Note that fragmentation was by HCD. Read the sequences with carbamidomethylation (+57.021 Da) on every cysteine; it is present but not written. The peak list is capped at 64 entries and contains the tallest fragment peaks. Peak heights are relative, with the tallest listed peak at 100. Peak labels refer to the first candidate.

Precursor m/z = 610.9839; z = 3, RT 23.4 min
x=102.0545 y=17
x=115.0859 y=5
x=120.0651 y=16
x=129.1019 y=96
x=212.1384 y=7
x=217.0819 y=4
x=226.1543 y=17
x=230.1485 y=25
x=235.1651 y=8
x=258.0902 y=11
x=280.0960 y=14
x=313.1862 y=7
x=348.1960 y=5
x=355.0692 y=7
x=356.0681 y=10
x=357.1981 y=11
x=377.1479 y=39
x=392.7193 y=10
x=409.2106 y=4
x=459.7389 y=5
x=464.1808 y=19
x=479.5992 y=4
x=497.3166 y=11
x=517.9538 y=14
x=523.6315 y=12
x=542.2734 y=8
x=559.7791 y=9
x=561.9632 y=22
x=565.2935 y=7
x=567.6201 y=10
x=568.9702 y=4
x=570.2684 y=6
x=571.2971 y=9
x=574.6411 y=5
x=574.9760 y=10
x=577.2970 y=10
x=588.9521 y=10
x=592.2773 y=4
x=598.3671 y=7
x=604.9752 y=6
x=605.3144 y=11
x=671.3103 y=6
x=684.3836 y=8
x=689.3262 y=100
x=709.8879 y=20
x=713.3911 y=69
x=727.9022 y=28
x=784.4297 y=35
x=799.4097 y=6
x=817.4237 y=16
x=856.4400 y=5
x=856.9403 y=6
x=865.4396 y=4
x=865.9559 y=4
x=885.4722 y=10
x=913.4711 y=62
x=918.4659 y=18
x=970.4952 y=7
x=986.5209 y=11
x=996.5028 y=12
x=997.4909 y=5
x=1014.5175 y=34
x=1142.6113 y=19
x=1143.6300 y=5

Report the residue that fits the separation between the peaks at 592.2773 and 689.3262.
The spacing of 97.0489 matches proline (P), whose residue mass is 97.0528.

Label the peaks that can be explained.
| m/z | ion |
|---|---|
| 689.3262 | y6 |
| 713.3911 | b6 |
| 913.4711 | b8 |
| 377.1479 | y3 |
| 784.4297 | b7 |
| 1014.5175 | b9 |
| 727.9022 | b13²⁺ |
| 230.1485 | int(TK) |
| 464.1808 | y4 |
| 1142.6113 | b10 |
| 918.4659 | y8 |
| 102.0545 | y1-H2O |
| 226.1543 | int(KP) |
| 120.0651 | y1 |
| 817.4237 | y7 |
| 280.0960 | y2 |
| 996.5028 | b9-H2O |
| 986.5209 | a9 |
| 497.3166 | b4 |
| 357.1981 | b6²⁺ |
| 258.0902 | int(PC) |
| 605.3144 | p-NH3³⁺ |
| 885.4722 | a8 |
| 392.7193 | b7²⁺ |
| 559.7791 | y10²⁺ |
| 684.3836 | b12²⁺ |
| 598.3671 | b5 |
| 313.1862 | int(PKS) |
| 212.1384 | int(TK-H2O) |
| 856.9403 | b15²⁺+i |
| 604.9752 | p-H2O³⁺ |
| 570.2684 | int(PKSPC) |
| 671.3103 | y6-H2O |
| 799.4097 | y7-H2O |
| 856.4400 | b15²⁺ |
| 459.7389 | y8²⁺ |
| 997.4909 | b9-NH3 |
| 348.1960 | b6-H2O²⁺ |
| 409.2106 | y7²⁺ |
| 592.2773 | y5 |
| 217.0819 | int(TD) |

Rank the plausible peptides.
1. IRQVTDAETKPKSPCT [0.99]

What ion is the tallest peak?
For m/z 689.3262, the assignment is y6: the last 6 residues (PKSPCT), charge 1+.

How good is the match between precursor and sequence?
The m/z calculates to 610.9841, so the error is -0.4 ppm.